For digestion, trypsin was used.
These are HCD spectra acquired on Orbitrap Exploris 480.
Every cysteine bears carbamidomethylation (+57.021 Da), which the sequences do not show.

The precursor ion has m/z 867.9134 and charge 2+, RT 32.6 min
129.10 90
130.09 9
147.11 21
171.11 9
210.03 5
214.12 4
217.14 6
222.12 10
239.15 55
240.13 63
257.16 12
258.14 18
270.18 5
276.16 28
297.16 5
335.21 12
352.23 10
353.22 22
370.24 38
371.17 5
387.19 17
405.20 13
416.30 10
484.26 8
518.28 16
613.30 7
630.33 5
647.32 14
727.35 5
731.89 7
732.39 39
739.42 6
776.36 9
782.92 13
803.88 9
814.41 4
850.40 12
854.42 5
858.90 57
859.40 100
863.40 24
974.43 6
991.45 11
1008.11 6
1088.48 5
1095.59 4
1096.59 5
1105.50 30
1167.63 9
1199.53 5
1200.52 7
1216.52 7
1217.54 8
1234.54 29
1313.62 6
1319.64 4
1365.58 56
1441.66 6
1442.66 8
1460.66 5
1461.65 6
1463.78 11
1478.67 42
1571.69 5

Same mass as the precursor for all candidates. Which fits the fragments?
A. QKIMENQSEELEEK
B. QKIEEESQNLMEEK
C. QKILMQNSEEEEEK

A.

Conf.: firm, 99%
Annotated peaks: {"y1-H2O": 129.10, "y1-NH3": 130.09, "y1": 147.11, "b2-H2O": 239.15, "b2-NH3": 240.13, "b2": 257.16, "y2-H2O": 258.14, "y2": 276.16, "b3-H2O": 352.23, "b3-NH3": 353.22, "b3": 370.24, "y3-H2O": 387.19, "y3": 405.20, "b4-NH3": 484.26, "y4": 518.28, "b5-NH3": 613.30, "b5": 630.33, "y5": 647.32, "b6-NH3": 727.35, "y6": 776.36, "y13++": 803.88, "b7-H2O": 854.42, "precursor-H2O++": 858.90, "precursor-NH3++": 859.40, "y7": 863.40, "y8-NH3": 974.43, "y8": 991.45, "y9-NH3": 1088.48, "y9": 1105.50, "b10-H2O": 1199.53, "b10-NH3": 1200.52, "y10-H2O": 1216.52, "b10": 1217.54, "y10": 1234.54, "y11": 1365.58, "b12-H2O": 1441.66, "b12-H2O 13C": 1442.66, "y12-H2O": 1460.66, "y12-NH3": 1461.65, "y12": 1478.67, "b13-NH3": 1571.69}